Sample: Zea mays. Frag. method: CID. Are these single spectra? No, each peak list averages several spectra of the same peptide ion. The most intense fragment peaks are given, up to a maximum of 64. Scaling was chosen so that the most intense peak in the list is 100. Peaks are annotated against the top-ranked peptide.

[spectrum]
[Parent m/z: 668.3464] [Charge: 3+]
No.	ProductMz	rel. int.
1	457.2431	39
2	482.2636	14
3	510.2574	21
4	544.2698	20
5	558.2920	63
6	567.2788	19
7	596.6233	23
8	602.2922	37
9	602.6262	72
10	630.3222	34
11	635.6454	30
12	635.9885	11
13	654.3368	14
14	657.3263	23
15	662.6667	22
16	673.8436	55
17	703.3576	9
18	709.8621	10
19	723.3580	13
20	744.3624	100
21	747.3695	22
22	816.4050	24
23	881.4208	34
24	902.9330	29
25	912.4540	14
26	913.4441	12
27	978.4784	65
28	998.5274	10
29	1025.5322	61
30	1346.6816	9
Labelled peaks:
y4	457.2431
y5 +T	558.2920
y7 +HW	881.4208
y8 +P	978.4784
y12	1346.6816
y12^2+	673.8436
y13^2+ +F	747.3695
y16^2+ +SSH	902.9330
y16^3+	602.2922
b5	510.2574
b6 +F	657.3263
b7 +S	744.3624
b9 +PA	912.4540
b10 +L	1025.5322
b12^2+ +PH	630.3222
b13^2+ +W	723.3580
a5	482.2636
p-NH3^3+	662.6667
y16^3+ iso1	602.6262
b9 iso1	913.4441
Putative IDs: {"VVSSHFSPALPHWTPGQR": 0.99}
PTMs: none
Molecular formula: C92H135N27O24
Matched intensity: 81%
Bonds covered: 10 of 17
Order not fixed by the main ion series: S3-H5, P8-A9, P15-R18